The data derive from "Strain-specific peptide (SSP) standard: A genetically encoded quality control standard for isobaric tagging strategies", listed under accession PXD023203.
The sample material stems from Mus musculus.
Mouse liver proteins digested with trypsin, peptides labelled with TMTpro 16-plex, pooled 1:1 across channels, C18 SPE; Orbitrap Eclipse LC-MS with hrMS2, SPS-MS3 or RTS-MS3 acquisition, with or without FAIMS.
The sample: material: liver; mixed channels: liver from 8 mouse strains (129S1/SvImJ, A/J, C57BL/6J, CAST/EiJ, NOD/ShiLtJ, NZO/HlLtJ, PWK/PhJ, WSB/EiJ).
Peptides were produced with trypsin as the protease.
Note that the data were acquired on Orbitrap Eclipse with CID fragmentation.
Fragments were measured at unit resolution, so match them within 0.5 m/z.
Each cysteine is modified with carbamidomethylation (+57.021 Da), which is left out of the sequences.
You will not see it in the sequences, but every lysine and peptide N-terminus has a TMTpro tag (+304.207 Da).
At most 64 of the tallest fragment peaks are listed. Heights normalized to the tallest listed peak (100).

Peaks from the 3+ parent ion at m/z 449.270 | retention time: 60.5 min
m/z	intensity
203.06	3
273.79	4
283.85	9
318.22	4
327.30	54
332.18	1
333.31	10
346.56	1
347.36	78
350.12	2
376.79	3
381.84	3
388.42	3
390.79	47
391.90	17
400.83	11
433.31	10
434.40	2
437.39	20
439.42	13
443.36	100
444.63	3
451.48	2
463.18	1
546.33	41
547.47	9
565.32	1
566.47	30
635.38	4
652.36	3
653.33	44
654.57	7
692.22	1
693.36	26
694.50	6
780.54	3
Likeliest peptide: FIAGSDK
Probability correct: 0.85
Chemical formula: C49[13C]14H102N10[15N]4O17
Explained intensity: 74%
Bonds covered: 4 of 6
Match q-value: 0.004
Source protein: Cilia- and flagella-associated protein 57 (Cfap57, Q9D180)
Organism: Mus musculus
Residues the ladder does not order: F1-I2, A3-G4
What each peak is:
203.06	3	?
273.79	4	?
283.85	9	y2(2+)
318.22	4	?
327.30	54	y3(2+)
332.18	1	?
333.31	10	?
346.56	1	?
347.36	78	b4(2+)
350.12	2	?
376.79	3	?
381.84	3	b5-H2O(2+)
388.42	3	?
390.79	47	b5(2+)
391.90	17	?
400.83	11	?
433.31	10	y1-H2O
434.40	2	?
437.39	20	?
439.42	13	b6-H2O(2+) or y6-NH3(2+)
443.36	100	p-H2O(3+)
444.63	3	?
451.48	2	y1
463.18	1	?
546.33	41	?
547.47	9	?
565.32	1	b2
566.47	30	y2
635.38	4	y3-H2O
652.36	3	?
653.33	44	y3
654.57	7	?
692.22	1	?
693.36	26	b4
694.50	6	b4 13C
780.54	3	b5